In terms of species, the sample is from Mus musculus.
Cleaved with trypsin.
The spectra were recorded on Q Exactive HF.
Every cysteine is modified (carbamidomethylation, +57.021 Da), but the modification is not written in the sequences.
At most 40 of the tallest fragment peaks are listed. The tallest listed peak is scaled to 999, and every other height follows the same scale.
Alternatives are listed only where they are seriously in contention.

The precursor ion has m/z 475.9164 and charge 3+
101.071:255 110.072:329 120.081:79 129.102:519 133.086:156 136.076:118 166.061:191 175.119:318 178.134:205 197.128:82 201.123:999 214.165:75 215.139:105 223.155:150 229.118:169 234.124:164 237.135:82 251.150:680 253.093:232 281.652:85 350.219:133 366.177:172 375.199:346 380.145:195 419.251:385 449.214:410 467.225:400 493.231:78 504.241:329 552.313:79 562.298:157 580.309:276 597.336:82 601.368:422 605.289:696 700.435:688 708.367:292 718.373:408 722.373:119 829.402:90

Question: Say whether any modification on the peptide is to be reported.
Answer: None to report.

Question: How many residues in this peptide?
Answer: 12 amino acid residues.

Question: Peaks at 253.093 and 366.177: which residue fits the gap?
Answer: The gap comes to 113.084. The residue that fits is leucine or isoleucine (L/I), residue mass 113.084.

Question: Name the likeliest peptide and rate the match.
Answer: HDITLQLTEAER 0.99

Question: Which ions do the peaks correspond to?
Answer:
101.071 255 imm(Q)
110.072 329 imm(H)
120.081 79 n/a
129.102 519 n/a
133.086 156 n/a
136.076 118 n/a
166.061 191 n/a
175.119 318 y1
178.134 205 n/a
197.128 82 internal IT-18
201.123 999 internal DI-28
214.165 75 n/a
215.139 105 internal IT
223.155 150 n/a
229.118 169 internal DI
234.124 164 n/a
237.135 82 n/a
251.150 680 n/a
253.093 232 b2
281.652 85 b5-18^2
350.219 133 n/a
366.177 172 b3
375.199 346 y3
380.145 195 n/a
419.251 385 n/a
449.214 410 b4-18
467.225 400 b4
493.231 78 n/a
504.241 329 y4
552.313 79 a5
562.298 157 b5-18
580.309 276 b5
597.336 82 n/a
601.368 422 n/a
605.289 696 y5
700.435 688 n/a
708.367 292 b6
718.373 408 y6
722.373 119 n/a
829.402 90 y7-17

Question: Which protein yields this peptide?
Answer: Leucine zipper protein 1 (Luzp1, Q8R4U7), residues 850 to 861 (shared; other genes: 1).

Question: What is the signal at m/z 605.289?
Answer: The annotation at m/z 605.289 is y5, which stands for the last 5 residues (TEAER), charge 1+.

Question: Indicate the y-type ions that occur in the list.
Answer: y1, y3, y4, y5 and y6.